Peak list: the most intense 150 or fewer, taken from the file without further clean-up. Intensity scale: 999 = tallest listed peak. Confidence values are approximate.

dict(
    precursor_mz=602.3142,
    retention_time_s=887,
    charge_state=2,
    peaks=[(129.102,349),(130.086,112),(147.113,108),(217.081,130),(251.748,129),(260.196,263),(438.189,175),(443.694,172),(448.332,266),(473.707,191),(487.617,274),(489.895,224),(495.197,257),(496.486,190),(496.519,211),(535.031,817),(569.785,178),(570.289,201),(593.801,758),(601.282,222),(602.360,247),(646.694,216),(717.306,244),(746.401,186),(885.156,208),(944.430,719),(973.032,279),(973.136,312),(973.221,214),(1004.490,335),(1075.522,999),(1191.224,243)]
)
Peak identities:
y1-H2O 129.102
y1-NH3 130.086
y1 147.113
y2 260.196
prec-NH3++ 593.801
b7 717.306
y7 746.401
b9 944.430
y9 1004.490
y10 1075.522
Assignment: KAEEGSDQVLK 99%
Mods: none
Monoisotopic mass: 1202.6143 Da
Explained intensity: 43%
Bonds covered: 6 of 10
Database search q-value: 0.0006
Measured neutral mass: 1202.614 Da

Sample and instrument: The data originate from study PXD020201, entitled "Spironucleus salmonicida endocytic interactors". The material is from Spironucleus salmonicida. Experimental condition: extract: native anti-HA co-immunoprecipitation eluate. The protein sample was treated with trypsin for digestion. Acquisition instrument: Orbitrap Fusion Lumos.